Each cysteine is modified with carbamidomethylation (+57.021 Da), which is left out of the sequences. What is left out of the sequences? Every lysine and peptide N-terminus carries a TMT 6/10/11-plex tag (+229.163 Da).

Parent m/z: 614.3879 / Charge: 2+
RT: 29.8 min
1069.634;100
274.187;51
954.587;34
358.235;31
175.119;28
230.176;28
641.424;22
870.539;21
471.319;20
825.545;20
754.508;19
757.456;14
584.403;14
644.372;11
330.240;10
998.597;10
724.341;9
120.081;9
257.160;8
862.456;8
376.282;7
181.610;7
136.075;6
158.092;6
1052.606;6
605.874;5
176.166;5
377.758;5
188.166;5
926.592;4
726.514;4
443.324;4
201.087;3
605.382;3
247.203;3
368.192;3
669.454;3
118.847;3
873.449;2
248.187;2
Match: QIIGLAEVR
Est. probability: 99%
Mods: only the fixed ones
Calculated mass: 1226.7550 Da
Share of listed intensity explained: 60%
Backbone bonds with an ion: 8 of 8
Protein match: Translation initiation factor IF-2 (infB, P0A706)
Species: Escherichia coli
Precursor neutral mass: 1226.761 Da
Specificity: one end was not made by the enzyme
Order not shown by the fragments: none
Annotated peaks: {"y2": 274.187, "b7": 954.587, "b1": 358.235, "y1": 175.119, "b4": 641.424, "y8": 870.539, "b2": 471.319, "b6": 825.545, "b5": 754.508, "y7": 757.456, "b3": 584.403, "y6": 644.372, "a1": 330.240, "y2-NH3": 257.160, "y1-NH3": 158.092, "precursor-NH3++": 605.874, "a7": 926.592, "a5": 726.514, "a2": 443.324, "int AE": 201.087, "precursor-H2O++": 605.382}

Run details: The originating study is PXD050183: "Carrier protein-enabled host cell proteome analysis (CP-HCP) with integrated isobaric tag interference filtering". The sample was obtained from Escherichia coli. Conditions of this sample: strain: DH5-alpha; material: cell lysate digest; medium: LB broth. Proteolysis was carried out with trypsin. Instrument: Orbitrap Fusion; fragmentation: HCD.